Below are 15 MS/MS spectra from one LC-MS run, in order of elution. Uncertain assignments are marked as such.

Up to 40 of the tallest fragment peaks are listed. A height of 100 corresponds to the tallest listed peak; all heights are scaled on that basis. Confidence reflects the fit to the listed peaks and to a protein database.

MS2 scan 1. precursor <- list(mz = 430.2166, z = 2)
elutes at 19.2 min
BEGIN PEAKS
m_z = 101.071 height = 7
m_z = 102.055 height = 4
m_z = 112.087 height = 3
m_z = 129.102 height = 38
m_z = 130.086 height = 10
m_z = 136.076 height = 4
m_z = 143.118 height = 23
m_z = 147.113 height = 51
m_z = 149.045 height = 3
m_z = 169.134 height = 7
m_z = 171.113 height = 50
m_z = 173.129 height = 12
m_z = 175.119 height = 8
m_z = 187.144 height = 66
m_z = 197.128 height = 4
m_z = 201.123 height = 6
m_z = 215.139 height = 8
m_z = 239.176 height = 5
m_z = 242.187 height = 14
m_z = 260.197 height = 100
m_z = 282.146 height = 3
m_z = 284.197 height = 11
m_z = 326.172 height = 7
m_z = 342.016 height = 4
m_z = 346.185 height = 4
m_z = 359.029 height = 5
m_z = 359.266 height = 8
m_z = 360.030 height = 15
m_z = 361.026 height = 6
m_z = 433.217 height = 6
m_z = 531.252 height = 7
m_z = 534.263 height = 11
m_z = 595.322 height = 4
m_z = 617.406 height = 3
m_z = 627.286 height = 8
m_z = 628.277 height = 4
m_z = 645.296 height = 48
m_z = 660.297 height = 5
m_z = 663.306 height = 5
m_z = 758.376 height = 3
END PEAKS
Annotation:
y1 +R: 175.119
y3 +GN: 346.185
y4 +S: 433.217
y5 +T: 534.263
y6 +E(-h2o): 645.296
y7 +L: 758.376
b2 +TL: 215.139
b3 +E(-h2o): 326.172
y6-H2O: 627.286
y6-NH3: 628.277
b2-H2O: 197.128
a2: 187.144
imm(R-NH3): 112.087
Top hit: TLE(-h2o)TSGNR 90%
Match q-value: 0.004

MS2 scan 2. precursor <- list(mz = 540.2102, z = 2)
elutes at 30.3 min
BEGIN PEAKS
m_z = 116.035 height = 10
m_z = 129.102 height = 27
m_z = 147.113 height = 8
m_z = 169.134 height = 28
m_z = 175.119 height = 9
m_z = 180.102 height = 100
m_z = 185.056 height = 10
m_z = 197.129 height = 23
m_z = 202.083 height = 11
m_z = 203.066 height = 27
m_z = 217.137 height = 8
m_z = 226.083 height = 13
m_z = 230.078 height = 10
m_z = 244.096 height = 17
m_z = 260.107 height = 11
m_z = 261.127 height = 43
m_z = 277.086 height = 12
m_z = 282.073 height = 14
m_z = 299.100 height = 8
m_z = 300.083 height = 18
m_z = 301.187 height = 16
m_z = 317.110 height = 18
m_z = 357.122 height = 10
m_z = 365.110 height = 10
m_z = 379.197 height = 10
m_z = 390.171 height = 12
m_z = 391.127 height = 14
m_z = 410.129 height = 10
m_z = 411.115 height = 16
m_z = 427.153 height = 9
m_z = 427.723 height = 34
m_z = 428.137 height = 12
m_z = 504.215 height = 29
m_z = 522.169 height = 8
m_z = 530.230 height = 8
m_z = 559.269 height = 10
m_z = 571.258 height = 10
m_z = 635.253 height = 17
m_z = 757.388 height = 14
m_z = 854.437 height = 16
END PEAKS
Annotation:
y2 +N(-nh3)S: 203.066
y3 +N: 317.110
b2 +LM(ox): 261.127
b3 +E: 390.171
b4 +N: 504.215
b5 +M: 635.253
y2-H2O: 185.056
y3-H2O: 299.100
y3-NH3: 300.083
y4-NH3: 428.137
b2-CH4SO: 197.129
b5-CH4SO: 571.258
int M(ox)EN: 391.127
int M(ox)ENM: 522.169
Top hit: LM(ox)ENMQNN(-nh3)S 55%; else LM(ox)ENMQN(-nh3)NS 15%
The doubt is over which residue is modified.

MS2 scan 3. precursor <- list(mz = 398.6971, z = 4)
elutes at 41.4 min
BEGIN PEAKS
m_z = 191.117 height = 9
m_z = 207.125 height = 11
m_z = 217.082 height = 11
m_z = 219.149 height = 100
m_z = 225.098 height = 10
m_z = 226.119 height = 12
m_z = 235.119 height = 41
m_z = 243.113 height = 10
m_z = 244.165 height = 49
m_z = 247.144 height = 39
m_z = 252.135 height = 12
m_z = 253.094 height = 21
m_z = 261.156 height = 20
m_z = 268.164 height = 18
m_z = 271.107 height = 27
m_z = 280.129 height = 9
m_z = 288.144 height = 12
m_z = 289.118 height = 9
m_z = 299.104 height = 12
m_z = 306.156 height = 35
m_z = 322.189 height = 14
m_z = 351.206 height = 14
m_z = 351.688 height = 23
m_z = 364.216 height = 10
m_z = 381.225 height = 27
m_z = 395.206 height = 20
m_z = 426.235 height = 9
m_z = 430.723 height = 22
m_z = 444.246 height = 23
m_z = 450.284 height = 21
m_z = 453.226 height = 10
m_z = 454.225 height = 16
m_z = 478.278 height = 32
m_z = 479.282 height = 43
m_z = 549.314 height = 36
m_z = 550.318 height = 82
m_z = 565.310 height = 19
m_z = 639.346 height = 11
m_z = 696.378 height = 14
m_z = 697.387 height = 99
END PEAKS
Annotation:
y3 +FRK: 450.284
y4 +D: 565.310
y5++ +H: 351.688
y6++ +S: 395.206
y7++ +A: 430.723
Top hit: (ac)-QYGQNVASHDFRK 35%

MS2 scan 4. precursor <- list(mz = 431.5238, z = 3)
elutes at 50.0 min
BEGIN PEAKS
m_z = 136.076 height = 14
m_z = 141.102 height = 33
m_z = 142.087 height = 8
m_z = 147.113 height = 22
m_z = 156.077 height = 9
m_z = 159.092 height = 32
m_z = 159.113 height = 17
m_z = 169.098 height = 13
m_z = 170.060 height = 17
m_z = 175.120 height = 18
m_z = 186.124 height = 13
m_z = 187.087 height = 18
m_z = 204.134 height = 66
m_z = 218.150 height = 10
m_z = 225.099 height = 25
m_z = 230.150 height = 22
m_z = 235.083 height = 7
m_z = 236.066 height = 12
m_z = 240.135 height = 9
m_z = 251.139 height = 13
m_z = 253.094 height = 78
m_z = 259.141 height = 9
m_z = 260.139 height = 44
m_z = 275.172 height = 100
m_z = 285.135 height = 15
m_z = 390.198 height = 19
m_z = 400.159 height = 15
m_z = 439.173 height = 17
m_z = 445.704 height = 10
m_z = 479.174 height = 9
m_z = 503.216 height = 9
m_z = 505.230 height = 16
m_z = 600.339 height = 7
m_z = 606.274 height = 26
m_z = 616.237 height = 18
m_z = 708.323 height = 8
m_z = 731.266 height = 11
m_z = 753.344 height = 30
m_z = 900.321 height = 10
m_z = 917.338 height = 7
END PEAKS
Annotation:
y1 +K(cam): 204.134
y2 +A: 275.172
y3 +D: 390.198
y4 +D: 505.230
y5 +T: 606.274
y6 +F: 753.344
y7++ +H: 445.704
y8++ +D: 503.216
y1-H2O: 186.124
y3-NH3++: 187.087
a2: 260.139
int DH-CO: 225.099
int DH: 253.094
int HF: 285.135
int DHF: 400.159
int WDH: 439.173
int FTDD: 479.174
imm(W): 159.092
Top hit: TWDHFTDDAK(cam) 55%; else TWDHFTDD(cam)AK 15%
The doubt is over which residue is modified.

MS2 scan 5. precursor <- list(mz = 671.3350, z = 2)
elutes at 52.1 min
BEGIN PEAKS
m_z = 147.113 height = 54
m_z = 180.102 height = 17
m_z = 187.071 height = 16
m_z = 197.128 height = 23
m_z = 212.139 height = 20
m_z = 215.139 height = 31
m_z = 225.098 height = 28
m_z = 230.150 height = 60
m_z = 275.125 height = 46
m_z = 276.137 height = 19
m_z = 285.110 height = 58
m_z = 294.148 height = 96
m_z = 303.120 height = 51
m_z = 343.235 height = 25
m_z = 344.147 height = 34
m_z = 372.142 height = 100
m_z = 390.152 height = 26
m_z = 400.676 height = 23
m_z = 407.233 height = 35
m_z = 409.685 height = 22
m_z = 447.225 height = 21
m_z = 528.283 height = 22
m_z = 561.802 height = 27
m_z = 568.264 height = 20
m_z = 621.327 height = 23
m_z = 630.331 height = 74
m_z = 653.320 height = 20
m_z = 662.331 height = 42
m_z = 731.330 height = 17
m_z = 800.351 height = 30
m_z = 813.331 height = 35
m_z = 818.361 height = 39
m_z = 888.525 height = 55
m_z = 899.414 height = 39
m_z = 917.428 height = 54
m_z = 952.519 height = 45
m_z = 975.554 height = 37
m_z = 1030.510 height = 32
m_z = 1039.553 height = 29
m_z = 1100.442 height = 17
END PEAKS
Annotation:
y1 +K: 147.113
y2 +M(ox): 294.148
y3 +I: 407.233
y8: 952.519
y9 +S: 1039.553
b2 +(fo)-HH: 303.120
b3 +S: 390.152
y2-CH4SO: 230.150
y2-H2O: 276.137
y3-CH4SO: 343.235
y8-CH4SO: 888.525
y9-CH4SO: 975.554
b2-H2O: 285.110
b3-H2O: 372.142
b5-H2O: 568.264
b6-H2O: 731.330
b7-H2O: 818.361
b7-H2O++: 409.685
b8-H2O: 917.428
b9-H2O: 1030.510
a2: 275.125
p-H2O++: 662.331
int PV: 197.128
int HS: 225.098
int SPVY: 447.225
Top hit: (fo)-HHSPVYSVIM(ox)K 80%

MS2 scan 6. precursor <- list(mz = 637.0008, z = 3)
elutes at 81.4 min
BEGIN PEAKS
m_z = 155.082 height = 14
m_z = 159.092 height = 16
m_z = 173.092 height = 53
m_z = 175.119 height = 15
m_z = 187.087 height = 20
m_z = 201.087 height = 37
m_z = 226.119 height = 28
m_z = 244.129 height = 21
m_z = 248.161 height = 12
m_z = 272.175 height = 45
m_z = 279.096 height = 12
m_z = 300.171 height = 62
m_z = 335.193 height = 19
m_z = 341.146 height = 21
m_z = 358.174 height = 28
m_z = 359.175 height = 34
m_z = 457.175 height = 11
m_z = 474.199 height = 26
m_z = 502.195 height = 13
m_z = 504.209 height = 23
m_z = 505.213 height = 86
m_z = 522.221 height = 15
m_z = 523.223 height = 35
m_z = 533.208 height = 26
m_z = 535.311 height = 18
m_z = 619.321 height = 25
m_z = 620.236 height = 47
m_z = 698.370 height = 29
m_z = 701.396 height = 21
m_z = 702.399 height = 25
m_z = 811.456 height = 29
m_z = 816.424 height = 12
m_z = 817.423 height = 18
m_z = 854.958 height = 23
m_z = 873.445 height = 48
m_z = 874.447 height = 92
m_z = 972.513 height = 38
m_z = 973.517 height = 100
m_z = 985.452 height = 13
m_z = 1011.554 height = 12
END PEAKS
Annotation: none
Top hit: unknown

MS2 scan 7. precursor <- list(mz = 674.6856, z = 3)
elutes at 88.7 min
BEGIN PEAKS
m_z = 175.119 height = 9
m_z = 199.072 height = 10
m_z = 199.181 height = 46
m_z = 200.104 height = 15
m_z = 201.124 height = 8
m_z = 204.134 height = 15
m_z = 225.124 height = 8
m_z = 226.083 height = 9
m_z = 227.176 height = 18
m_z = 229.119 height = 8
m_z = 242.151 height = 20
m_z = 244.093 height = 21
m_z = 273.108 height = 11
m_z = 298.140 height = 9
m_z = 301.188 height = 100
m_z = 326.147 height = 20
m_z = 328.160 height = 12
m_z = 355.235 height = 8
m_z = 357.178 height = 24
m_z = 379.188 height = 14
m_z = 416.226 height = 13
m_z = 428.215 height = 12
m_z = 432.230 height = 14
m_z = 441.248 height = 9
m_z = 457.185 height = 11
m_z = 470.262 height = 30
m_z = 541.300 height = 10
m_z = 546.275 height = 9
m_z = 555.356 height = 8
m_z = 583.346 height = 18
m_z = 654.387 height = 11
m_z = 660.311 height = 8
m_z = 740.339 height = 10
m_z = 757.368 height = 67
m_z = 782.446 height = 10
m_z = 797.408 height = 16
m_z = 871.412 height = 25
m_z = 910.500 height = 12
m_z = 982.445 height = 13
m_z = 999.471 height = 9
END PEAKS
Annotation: none
Top hit: no confident match

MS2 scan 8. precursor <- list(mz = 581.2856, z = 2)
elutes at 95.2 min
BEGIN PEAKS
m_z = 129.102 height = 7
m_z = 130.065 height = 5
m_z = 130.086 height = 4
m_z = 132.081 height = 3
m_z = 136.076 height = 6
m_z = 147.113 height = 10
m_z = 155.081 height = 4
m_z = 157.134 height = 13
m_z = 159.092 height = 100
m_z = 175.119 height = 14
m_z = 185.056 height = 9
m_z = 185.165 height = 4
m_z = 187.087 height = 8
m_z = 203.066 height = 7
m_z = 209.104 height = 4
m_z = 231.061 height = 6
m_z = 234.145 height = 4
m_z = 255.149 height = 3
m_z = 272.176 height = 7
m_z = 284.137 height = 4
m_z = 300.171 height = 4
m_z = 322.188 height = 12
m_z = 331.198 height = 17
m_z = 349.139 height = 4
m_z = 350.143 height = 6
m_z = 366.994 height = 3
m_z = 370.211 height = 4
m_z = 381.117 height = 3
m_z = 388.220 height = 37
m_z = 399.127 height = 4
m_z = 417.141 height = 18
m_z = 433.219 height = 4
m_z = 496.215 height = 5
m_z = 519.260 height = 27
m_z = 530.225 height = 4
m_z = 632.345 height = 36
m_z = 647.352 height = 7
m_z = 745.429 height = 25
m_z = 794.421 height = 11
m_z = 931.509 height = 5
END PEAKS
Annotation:
y1 +K: 147.113
y2 +S: 234.145
y3 +P: 331.198
y4 +G: 388.220
y5 +M: 519.260
y6 +L: 632.345
y7 +L: 745.429
y8 +W: 931.509
b2 +DD: 231.061
b3 +W: 417.141
b4 +L: 530.225
y1-H2O: 129.102
y1-NH3: 130.086
y4-H2O: 370.211
b3-H2O: 399.127
a2: 203.066
int GP: 155.081
int WL-CO: 272.176
int WL: 300.171
imm(W): 159.092
Top hit: DDWLLMGPSK 99%
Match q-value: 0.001
Specificity: one end was not made by the enzyme

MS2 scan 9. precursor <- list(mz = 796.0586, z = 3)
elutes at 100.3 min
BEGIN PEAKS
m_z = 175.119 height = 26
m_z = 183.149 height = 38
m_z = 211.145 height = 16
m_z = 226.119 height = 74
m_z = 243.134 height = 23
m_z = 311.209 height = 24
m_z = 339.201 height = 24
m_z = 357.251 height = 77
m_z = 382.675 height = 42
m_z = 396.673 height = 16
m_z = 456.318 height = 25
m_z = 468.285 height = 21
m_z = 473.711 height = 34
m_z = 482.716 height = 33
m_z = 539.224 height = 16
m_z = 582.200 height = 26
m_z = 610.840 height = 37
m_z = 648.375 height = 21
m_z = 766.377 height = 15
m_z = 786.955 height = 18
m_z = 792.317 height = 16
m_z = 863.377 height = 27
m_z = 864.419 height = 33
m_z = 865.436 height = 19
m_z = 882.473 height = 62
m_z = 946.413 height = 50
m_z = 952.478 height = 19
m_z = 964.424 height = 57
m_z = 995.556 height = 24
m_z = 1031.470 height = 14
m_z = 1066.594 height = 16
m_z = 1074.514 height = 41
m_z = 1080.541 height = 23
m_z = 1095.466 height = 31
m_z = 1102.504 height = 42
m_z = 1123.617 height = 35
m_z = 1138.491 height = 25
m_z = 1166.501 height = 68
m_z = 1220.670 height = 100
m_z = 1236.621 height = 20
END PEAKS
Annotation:
y3 +PLK: 357.251
y5 +YQ: 648.375
y7 +SF: 882.473
y8 +L: 995.556
y9 +A: 1066.594
y10 +G: 1123.617
y11 +P: 1220.670
y11++: 610.840
b4: 582.200
b6++ +PI: 396.673
b7 +A: 863.377
b8 +T: 964.424
b8++: 482.716
b9 +M: 1095.466
b10 +A: 1166.501
y4-NH3: 468.285
b8-H2O: 946.413
b8-H2O++: 473.711
b9-CH4SO: 1031.470
b10-CH4SO: 1102.504
int PI-CO: 183.149
int PI: 211.145
int QP: 226.119
int QPL: 339.201
Top hit: M(diox)RDM(ox)PIATMAPGALSFYQPLK 85%
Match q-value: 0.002

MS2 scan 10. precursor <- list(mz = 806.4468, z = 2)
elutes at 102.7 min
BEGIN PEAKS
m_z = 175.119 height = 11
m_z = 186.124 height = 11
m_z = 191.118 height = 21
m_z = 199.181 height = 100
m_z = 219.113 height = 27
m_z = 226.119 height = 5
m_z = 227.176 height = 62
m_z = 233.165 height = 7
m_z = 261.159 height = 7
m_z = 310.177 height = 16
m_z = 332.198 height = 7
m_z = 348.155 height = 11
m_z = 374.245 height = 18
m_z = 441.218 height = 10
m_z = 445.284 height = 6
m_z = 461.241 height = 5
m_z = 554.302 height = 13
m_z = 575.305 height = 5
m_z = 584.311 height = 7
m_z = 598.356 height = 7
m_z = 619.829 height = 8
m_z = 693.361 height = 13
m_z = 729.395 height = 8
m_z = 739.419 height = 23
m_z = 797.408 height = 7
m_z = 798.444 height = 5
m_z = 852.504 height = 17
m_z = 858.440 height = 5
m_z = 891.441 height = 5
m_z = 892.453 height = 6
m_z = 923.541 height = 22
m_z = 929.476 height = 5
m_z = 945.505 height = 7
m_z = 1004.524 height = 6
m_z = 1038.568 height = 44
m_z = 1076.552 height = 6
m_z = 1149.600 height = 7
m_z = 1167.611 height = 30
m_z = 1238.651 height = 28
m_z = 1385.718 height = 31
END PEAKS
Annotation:
y2 +YK: 310.177
y3 +M: 441.218
y4 +L: 554.302
y8: 1038.568
y9 +E: 1167.611
y9++: 584.311
y10 +A: 1238.651
y10++: 619.829
y11 +F: 1385.718
y11++: 693.361
b2 +LI: 227.176
b3 +F: 374.245
b4 +A: 445.284
y9-H2O: 1149.600
y9-H2O++: 575.305
a2: 199.181
int FA-CO: 191.118
int FA: 219.113
int IF-CO: 233.165
int IF: 261.159
int IFA: 332.198
int FAE: 348.155
int IFAE: 461.241
Top hit: LIFAENAIK(cm)LMYK 70%

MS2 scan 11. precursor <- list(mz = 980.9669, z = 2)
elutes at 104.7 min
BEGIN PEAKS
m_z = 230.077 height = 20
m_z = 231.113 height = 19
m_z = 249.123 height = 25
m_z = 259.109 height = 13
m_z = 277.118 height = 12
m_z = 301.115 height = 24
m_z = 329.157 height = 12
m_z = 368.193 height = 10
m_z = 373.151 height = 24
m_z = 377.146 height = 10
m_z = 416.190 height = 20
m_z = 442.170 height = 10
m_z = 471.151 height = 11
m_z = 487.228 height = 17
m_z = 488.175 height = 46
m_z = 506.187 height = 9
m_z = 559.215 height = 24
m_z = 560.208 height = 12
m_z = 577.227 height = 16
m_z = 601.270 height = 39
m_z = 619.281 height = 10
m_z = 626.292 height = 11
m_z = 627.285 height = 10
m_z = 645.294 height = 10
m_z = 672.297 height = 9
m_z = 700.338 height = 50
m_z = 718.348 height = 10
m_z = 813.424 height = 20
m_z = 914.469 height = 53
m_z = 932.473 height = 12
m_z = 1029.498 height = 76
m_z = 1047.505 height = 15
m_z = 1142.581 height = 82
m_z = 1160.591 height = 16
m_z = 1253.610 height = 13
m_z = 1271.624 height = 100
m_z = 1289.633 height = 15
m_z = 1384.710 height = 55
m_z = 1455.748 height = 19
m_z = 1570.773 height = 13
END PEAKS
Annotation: none
Top hit: unidentified

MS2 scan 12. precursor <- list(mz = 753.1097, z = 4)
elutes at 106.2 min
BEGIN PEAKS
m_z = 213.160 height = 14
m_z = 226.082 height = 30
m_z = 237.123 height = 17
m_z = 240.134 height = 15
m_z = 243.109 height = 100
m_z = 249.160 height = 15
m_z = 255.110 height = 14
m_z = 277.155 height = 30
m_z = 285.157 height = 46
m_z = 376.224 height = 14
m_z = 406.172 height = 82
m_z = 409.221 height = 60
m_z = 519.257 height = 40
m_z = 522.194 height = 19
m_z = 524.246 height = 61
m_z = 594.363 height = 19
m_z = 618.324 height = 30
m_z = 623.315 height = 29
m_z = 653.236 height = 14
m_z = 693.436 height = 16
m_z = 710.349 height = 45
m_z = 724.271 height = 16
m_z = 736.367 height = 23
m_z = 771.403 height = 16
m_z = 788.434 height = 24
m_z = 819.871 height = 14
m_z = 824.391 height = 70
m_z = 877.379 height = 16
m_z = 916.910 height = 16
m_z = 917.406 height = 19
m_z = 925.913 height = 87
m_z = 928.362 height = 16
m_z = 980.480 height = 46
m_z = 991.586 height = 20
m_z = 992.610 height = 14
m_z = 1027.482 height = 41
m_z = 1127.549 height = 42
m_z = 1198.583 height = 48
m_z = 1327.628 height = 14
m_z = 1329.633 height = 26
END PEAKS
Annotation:
y3 +SFR: 409.221
y4 +D: 524.246
y5 +V: 623.315
y6 +S: 710.349
y7 +N: 824.391
y9 +GV: 980.480
y10 +F: 1127.549
y11 +A: 1198.583
y12 +M: 1329.633
y15++ +GDH: 819.871
y16++ +N(deam): 877.379
y17++ +P: 925.913
b2 +NQ: 243.109
b3 +Y: 406.172
b4 +L: 519.257
b5 +V: 618.324
b7 +LG: 788.434
y17-H2O++: 916.910
y17-NH3++: 917.406
b2-NH3: 226.082
b7-NH3: 771.403
int LV: 213.160
int YL-CO: 249.160
int YL: 277.155
int YLV: 376.224
int PN(deam)GDH: 522.194
int PN(deam)GDHM: 653.236
Top hit: NQYLVLGVGTNPN(deam)GDHMAFGVNSVDSFR 98%
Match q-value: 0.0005

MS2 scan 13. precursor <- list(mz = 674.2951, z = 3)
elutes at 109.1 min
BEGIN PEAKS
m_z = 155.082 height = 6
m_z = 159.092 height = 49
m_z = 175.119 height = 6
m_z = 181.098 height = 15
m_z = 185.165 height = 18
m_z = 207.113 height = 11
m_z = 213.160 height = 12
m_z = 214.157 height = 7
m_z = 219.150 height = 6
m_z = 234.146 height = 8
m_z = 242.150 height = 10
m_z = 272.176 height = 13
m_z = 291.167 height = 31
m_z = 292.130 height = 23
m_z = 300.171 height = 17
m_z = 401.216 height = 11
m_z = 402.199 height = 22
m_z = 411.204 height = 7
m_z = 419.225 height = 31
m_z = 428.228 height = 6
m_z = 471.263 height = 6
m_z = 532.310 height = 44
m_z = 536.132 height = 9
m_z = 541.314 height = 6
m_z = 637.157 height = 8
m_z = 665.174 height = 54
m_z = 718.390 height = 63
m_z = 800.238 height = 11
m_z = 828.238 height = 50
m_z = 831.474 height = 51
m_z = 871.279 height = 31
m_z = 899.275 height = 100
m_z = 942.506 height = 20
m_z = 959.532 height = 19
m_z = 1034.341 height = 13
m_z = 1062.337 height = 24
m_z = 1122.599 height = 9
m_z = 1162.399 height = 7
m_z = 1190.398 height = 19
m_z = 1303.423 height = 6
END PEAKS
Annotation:
y2 +SK: 234.146
y3 +G: 291.167
y4 +Q: 419.225
y5 +L: 532.310
y6 +W: 718.390
y7 +L: 831.474
y8 +Q: 959.532
y9 +Y: 1122.599
b4: 536.132
b5 +E: 665.174
b6 +Y: 828.238
b7 +A: 899.275
b8 +Y: 1062.337
b9 +Q: 1190.398
y4-H2O: 401.216
y4-NH3: 402.199
y8-NH3: 942.506
y8-H2O++: 471.263
a6: 800.238
a7: 871.279
a8: 1034.341
a9: 1162.399
int QL-CO: 214.157
int QL: 242.150
int LW-CO: 272.176
int YQ: 292.130
int LW: 300.171
int QLW: 428.228
int QLWL: 541.314
imm(W): 159.092
Top hit: M(ox)N(-nh3)C(cam)MEYAYQLWLQGSK 55%; else MN(-nh3)C(cam)M(ox)EYAYQLWLQGSK 20%
The doubt is over which residue is modified.

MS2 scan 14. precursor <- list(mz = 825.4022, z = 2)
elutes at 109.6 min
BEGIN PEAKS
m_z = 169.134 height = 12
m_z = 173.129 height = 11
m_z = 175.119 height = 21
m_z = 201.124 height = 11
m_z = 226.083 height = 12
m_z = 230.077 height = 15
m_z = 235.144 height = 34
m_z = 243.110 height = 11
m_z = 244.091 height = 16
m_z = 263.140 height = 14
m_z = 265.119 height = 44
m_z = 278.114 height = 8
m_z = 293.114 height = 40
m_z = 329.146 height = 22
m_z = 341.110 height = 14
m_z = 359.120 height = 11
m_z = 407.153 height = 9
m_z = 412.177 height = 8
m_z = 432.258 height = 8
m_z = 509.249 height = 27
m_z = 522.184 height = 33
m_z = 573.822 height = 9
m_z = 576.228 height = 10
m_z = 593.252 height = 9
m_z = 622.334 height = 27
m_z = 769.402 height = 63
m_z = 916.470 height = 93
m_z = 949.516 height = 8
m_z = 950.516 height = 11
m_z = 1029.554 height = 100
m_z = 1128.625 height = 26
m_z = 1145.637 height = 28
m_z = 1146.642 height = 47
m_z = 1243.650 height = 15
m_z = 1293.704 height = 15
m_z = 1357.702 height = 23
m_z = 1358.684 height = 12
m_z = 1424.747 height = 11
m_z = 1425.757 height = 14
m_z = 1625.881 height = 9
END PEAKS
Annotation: none
Top hit: not identified

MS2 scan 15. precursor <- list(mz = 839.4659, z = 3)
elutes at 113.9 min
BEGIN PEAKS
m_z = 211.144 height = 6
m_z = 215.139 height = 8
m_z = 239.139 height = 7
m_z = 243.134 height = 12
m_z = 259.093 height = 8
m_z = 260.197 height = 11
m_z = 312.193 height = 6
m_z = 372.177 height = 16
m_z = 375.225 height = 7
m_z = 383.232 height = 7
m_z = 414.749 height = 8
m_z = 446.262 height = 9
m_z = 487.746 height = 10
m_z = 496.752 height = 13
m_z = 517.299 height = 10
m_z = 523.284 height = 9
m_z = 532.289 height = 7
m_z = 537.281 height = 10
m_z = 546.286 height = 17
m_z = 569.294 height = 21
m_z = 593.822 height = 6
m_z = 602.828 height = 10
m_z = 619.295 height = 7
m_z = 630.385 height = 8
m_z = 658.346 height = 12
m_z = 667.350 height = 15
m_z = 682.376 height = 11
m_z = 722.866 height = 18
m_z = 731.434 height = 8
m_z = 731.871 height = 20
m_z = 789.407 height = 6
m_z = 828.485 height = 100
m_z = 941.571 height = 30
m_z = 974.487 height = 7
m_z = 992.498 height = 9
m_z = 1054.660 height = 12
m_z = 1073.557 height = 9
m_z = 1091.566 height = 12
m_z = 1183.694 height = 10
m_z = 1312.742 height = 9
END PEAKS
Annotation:
y2 +LK: 260.197
y3 +D: 375.225
y4 +A: 446.262
y5 +A: 517.299
y6 +L: 630.385
y7 +T: 731.434
y8 +P: 828.485
y8++: 414.749
y9 +L: 941.571
y10 +I: 1054.660
y11 +E: 1183.694
y12 +E: 1312.742
b8: 992.498
b8++: 496.752
b9 +V: 1091.566
b9++: 546.286
b10++ +L: 602.828
b11++ +E: 667.350
b12++ +E: 731.871
b2-H2O: 239.139
b8-H2O: 974.487
b8-H2O++: 487.746
b9-H2O: 1073.557
b9-H2O++: 537.281
b10-H2O++: 593.822
b11-H2O++: 658.346
b12-H2O++: 722.866
int LP: 211.144
int TL: 215.139
int LE: 243.134
int EE: 259.093
int LPT: 312.193
int LEE: 372.177
int PTLA: 383.232
int PTLAAD: 569.294
Top hit: (ac)-LTHKHDAFVLEEILPTLAADLK 75%

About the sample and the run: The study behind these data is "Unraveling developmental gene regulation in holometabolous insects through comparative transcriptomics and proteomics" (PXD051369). The origin of the sample is Bombyx mori. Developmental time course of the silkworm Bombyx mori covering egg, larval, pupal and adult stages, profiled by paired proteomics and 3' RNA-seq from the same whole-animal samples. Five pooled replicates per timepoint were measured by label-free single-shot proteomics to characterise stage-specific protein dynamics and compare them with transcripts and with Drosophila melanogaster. Conditions of this sample: material: whole animal; time: egg, freshly laid (white); stage: egg. The proteins underwent trypsin digestion. Setup: Orbitrap Exploris 480, HCD.